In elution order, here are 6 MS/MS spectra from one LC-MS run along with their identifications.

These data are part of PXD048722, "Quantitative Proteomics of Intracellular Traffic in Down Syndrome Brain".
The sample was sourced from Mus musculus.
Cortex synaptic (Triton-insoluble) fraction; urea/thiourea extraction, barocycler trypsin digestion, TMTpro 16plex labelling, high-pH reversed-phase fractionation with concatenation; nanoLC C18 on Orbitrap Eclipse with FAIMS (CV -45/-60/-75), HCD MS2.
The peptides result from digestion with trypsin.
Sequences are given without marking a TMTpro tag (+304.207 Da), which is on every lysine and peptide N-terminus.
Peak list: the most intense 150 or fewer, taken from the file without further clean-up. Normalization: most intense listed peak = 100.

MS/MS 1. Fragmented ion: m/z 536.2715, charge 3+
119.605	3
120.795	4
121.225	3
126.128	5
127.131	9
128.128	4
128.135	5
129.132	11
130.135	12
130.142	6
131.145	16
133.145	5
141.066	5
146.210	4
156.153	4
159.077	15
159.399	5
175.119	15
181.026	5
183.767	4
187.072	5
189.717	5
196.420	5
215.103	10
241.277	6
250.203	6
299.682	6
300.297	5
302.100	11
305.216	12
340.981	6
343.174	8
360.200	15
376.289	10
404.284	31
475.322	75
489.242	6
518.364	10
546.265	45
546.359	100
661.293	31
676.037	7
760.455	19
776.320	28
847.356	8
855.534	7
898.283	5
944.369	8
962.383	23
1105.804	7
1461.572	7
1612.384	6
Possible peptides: {"VAAVDADDGENAR": "99%"}
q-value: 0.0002
Protein match: MKIAA1400 protein (Pcdh10, Q80TE2)
Annotation: 126.128 tag reporter | 127.131 tag reporter | 128.128 tag reporter | 128.135 tag reporter | 129.132 tag reporter | 130.135 tag reporter | 130.142 tag reporter | 131.145 tag reporter | 133.145 tag reporter | 159.077 internal DA-CO | 175.119 y1 | 187.072 internal DA | 215.103 internal VD | 302.100 internal DAD | 305.216 cleaved tag | 343.174 y3-NH3 | 360.200 y3 | 376.289 a1 | 404.284 b1 | 475.322 b2 | 489.242 y4 | 518.364 a3 | 546.265 y5 | 546.359 b3 | 661.293 y6 | 760.455 b5 | 776.320 y7 | 847.356 y8 | 944.369 y9-H2O | 962.383 y9

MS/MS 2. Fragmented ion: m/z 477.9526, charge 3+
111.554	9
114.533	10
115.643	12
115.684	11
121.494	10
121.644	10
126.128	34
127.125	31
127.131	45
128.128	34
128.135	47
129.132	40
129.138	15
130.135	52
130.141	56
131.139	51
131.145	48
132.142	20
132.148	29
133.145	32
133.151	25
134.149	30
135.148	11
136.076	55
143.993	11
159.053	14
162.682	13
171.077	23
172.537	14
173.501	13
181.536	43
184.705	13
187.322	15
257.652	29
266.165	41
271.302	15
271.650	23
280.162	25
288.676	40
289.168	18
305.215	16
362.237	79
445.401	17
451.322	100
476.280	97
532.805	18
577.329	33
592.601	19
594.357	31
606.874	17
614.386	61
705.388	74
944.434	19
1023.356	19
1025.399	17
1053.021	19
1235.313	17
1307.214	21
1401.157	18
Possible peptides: {"GNTQIYK": "99%"}
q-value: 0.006
Protein match: Leucine-rich glioma-inactivated protein 1 (Lgi1, Q9JIA1)
Annotation: 126.128 tag reporter | 127.125 tag reporter | 127.131 tag reporter | 128.128 tag reporter | 128.135 tag reporter | 129.132 tag reporter | 129.138 tag reporter | 130.135 tag reporter | 130.141 tag reporter | 131.139 tag reporter | 131.145 tag reporter | 132.142 tag reporter | 132.148 tag reporter | 133.145 tag reporter | 133.151 tag reporter | 134.149 tag reporter | 135.148 tag reporter | 136.076 imm(Y) | 305.215 cleaved tag | 362.237 b1 | 451.322 y1 | 476.280 b2 | 577.329 b3 | 614.386 y2 | 705.388 b4

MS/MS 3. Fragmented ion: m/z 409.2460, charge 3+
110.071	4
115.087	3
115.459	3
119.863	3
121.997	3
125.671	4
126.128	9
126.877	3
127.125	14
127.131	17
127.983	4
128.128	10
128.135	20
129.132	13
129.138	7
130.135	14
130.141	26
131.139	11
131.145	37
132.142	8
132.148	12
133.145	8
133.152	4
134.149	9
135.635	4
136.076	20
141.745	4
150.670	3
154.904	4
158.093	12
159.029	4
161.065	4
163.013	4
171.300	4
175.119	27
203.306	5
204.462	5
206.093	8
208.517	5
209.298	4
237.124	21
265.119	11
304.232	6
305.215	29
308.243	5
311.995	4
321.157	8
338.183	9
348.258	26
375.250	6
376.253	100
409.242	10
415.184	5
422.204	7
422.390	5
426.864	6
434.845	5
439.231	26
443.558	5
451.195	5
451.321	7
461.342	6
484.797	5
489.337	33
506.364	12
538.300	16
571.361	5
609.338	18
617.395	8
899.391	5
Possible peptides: {"ALQAVTYR": "99%"}
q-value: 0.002
Protein match: F-box only protein 41 (Fbxo41, Q6NS60)
Annotation: 126.128 tag reporter | 127.125 tag reporter | 127.131 tag reporter | 128.128 tag reporter | 128.135 tag reporter | 129.132 tag reporter | 129.138 tag reporter | 130.135 tag reporter | 130.141 tag reporter | 131.139 tag reporter | 131.145 tag reporter | 132.142 tag reporter | 132.148 tag reporter | 133.145 tag reporter | 133.152 tag reporter | 134.149 tag reporter | 136.076 imm(Y) | 158.093 y1-NH3 | 175.119 y1 | 237.124 internal TY-CO | 265.119 internal TY | 305.215 cleaved tag | 321.157 y2-NH3 | 338.183 y2 | 348.258 a1 | 376.253 b1 | 422.204 y3-NH3 | 439.231 y3 | 461.342 a2 | 489.337 b2 | 538.300 y4 | 609.338 y5 | 617.395 b3

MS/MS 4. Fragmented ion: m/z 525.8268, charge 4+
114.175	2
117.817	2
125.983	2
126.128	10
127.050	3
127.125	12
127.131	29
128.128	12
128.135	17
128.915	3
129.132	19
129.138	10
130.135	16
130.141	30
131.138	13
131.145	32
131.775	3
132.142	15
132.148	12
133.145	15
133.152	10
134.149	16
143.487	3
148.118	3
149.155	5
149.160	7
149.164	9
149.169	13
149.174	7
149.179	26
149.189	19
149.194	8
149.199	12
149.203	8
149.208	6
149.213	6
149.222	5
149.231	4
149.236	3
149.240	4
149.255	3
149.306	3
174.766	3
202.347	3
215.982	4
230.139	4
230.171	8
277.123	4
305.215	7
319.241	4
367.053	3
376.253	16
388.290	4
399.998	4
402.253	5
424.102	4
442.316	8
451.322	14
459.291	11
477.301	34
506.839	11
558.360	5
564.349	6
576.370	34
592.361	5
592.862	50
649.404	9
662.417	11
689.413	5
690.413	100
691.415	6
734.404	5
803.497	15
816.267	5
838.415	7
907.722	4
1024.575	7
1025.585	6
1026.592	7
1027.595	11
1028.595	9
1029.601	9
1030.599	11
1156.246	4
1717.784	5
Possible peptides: {"ATVNLLGDEKK": "99%"}
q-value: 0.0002
Protein match: Receptor expression-enhancing protein (Reep5, G3X8R0)
Annotation: 126.128 tag reporter | 127.125 tag reporter | 127.131 tag reporter | 128.128 tag reporter | 128.135 tag reporter | 129.132 tag reporter | 129.138 tag reporter | 130.135 tag reporter | 130.141 tag reporter | 131.138 tag reporter | 131.145 tag reporter | 132.142 tag reporter | 132.148 tag reporter | 133.145 tag reporter | 133.152 tag reporter | 134.149 tag reporter | 305.215 cleaved tag | 376.253 b1 | 442.316 y2(2+) | 451.322 y1 | 459.291 b2-H2O | 477.301 b2 | 506.839 y3(2+) | 558.360 b3-H2O | 564.349 y4(2+) | 576.370 b3 | 592.862 y5(2+) | 649.404 y6(2+) | 662.417 a4 | 690.413 b4 | 691.415 b4 isotope | 734.404 internal GDEK | 803.497 b5

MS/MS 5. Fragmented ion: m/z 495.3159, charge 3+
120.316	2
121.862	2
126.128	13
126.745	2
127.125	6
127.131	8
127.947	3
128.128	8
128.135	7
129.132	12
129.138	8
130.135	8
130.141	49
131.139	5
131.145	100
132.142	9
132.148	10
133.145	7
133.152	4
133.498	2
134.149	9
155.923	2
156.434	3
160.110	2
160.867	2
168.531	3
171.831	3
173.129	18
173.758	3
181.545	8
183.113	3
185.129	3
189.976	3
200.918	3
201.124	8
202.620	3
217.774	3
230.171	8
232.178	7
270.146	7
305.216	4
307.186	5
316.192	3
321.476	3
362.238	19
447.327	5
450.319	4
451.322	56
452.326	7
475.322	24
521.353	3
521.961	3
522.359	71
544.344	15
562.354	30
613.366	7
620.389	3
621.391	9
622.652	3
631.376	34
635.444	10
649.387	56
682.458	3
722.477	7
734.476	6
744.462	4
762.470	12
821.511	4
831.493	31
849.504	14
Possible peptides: {"GLSSLSLAK": "99%"}
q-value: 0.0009
Protein match: Rho guanine nucleotide exchange factor 2 (Arhgef2, Q60875)
Annotation: 126.128 tag reporter | 127.125 tag reporter | 127.131 tag reporter | 128.128 tag reporter | 128.135 tag reporter | 129.132 tag reporter | 129.138 tag reporter | 130.135 tag reporter | 130.141 tag reporter | 131.139 tag reporter | 131.145 tag reporter | 132.142 tag reporter | 132.148 tag reporter | 133.145 tag reporter | 133.152 tag reporter | 134.149 tag reporter | 173.129 internal LS-CO | 183.113 internal LS-H2O | 185.129 internal LA | 201.124 internal LS | 305.216 cleaved tag | 362.238 b1 | 447.327 a2 | 451.322 y1 | 452.326 y1 isotope | 475.322 b2 | 522.359 y2 | 544.344 b3-H2O | 562.354 b3 | 621.391 a4 | 631.376 b4-H2O | 635.444 y3 | 649.387 b4 | 722.477 y4 | 734.476 a5 | 744.462 b5-H2O | 762.470 b5 | 821.511 a6 | 831.493 b6-H2O | 849.504 b6

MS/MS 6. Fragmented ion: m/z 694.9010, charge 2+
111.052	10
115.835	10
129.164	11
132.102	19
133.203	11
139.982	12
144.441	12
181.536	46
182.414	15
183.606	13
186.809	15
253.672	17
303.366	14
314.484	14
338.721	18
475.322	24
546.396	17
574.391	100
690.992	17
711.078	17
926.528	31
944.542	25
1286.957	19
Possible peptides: {"GLVPADSLAEI": "90%"}
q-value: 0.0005
Protein match: SH3 and cysteine-rich domain-containing protein 2 (Stac2, Q8R1B0)
Annotation: 475.322 b2 | 546.396 a3 | 574.391 b3 | 926.528 b7-H2O | 944.542 b7